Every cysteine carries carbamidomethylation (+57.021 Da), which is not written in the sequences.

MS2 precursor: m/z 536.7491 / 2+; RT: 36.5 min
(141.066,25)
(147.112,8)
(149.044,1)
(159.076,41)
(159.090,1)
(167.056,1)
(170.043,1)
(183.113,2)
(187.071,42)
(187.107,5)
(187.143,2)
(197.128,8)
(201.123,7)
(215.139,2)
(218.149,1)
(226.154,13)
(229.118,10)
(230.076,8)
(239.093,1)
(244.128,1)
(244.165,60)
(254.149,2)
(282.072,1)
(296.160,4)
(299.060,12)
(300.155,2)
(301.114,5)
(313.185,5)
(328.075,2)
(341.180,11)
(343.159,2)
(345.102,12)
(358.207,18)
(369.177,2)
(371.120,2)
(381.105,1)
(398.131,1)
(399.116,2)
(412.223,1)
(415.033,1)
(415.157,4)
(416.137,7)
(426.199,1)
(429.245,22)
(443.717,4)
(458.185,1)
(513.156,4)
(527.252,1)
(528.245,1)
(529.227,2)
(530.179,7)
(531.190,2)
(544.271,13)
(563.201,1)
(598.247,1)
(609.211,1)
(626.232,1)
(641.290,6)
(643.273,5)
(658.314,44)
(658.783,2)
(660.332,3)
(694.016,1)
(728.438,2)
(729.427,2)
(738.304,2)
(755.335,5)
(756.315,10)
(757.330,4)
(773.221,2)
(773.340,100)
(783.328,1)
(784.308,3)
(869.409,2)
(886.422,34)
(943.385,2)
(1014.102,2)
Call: GEIDNDANPK
Confidence in the match: very strong
Mods: none
Chemical formula: C43H69N13O19
Mass error: +0.4 ppm
Intensity explained: 77%
Backbone bonds with an ion: 8 of 9
From protein: Outer membrane protein beta-barrel domain-containing protein (Bd3226, Q6MID6)
Position in protein: 278-287
Stretches of unproven order: G1-E2
Peak annotations:
147.112 → y1
159.076 → a2
187.071 → b2
201.123 → int ID-CO
226.154 → y2-H2O
229.118 → int ID
230.076 → int DN
244.165 → y2
300.155 → b3
301.114 → int NDA
341.180 → y3-NH3
343.159 → int IDN
345.102 → int DND
358.207 → y3
412.223 → y4-NH3
415.157 → int NDAN
416.137 → int DNDA
429.245 → y4
443.717 → y8(2+)
458.185 → int IDND
529.227 → b5
544.271 → y5
641.290 → y6-NH3
658.314 → y6
755.335 → y7-H2O
756.315 → y7-NH3
773.340 → y7
886.422 → y8

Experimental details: Recorded for this sample: organism: Bdellovibrio bacteriovorus; material: cells; extract: whole cell extract; method: Q Exactive, HCD, 120 min gradient. Proteins were cut into peptides with trypsin. Peptides were fragmented with HCD.